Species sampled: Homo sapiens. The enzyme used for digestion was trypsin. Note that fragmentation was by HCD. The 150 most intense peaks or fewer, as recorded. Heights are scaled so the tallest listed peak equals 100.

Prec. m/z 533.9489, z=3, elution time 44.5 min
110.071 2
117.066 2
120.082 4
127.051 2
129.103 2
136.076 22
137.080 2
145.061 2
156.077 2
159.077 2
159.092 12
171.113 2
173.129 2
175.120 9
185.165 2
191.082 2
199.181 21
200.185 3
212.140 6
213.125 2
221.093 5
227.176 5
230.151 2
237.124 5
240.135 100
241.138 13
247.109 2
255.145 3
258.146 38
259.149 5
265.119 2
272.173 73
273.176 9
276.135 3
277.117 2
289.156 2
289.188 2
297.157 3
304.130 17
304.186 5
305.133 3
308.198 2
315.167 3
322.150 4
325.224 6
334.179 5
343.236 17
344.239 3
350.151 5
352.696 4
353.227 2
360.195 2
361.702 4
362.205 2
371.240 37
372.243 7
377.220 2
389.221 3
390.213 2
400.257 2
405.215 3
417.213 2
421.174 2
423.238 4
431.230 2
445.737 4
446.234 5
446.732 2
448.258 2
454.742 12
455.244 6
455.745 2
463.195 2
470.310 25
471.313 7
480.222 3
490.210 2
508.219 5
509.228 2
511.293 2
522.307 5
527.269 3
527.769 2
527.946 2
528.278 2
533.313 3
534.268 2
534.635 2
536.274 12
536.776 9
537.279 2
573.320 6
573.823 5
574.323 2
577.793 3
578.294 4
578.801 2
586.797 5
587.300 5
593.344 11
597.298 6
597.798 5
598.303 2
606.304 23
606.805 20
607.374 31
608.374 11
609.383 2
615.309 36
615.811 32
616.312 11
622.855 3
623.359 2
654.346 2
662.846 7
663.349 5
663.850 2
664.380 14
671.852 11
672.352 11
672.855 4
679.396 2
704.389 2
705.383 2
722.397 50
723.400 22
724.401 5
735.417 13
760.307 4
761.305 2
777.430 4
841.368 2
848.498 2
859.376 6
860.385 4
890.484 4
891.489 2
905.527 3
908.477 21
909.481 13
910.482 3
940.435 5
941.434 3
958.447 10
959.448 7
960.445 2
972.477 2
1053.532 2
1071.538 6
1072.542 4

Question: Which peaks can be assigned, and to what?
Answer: 175.12 y1 +R, 272.17 y2 +P, 371.24 y3 +V, 470.31 y4 +V, 607.37 y5 +H, 304.19 y5^2, 722.40 y6 +N(+0.98), 361.70 y6^2, 908.48 y7 +W, 454.74 y7^2, 1071.54 y8 +Y, 536.27 y8^2, 586.80 y9^2 +T, 671.85 y11^2 +IG, 145.06 b2 +GS, 258.15 b3 +L, 615.31 b11^2, 255.15 y2-17, 577.79 y9-18^2, 662.85 y11-18^2, 127.05 b2-18, 240.14 b3-18, 511.29 b6-18, 606.30 b11-18^2, 117.07 a2, 230.15 a3, 527.95 parent-18^3, 159.08 internal GT, 171.11 internal IG, 199.18 internal LI-28, 227.18 internal LI, 237.12 internal TY-28, 247.11 internal TY-18, 265.12 internal TY, 350.15 internal YW, 508.22 internal GTYW, 110.07 imm(H), 136.08 imm(Y), 159.09 imm(W), 137.08 imm(Y) M+1, 200.19 internal LI-28 M+1, 241.14 b3-18 M+1, 259.15 b3 M+1, 273.18 y2 M+1, 362.21 y6^2 M+1, 372.24 y3 M+1, 455.24 y7^2 M+1, 455.75 y7^2 M+2, 471.31 y4 M+1, 528.28 parent-18^3 M+1, 536.78 y8^2 M+1, 537.28 y8^2 M+2, 578.29 y9-18^2 M+1, 578.80 y9-18^2 M+2, 587.30 y9^2 M+1, 606.81 b11-18^2 M+1, 608.37 y5 M+1, 609.38 y5 M+2, 615.81 b11^2 M+1, 616.31 b11^2 M+2, 663.35 y11-18^2 M+1, 663.85 y11-18^2 M+2, 672.35 y11^2 M+1, 672.86 y11^2 M+2, 723.40 y6 M+1, 724.40 y6 M+2, 909.48 y7 M+1, 910.48 y7 M+2, 1072.54 y8 M+1

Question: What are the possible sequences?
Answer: GSLIGTYWN(+0.98)HVVPR (confidence 99%)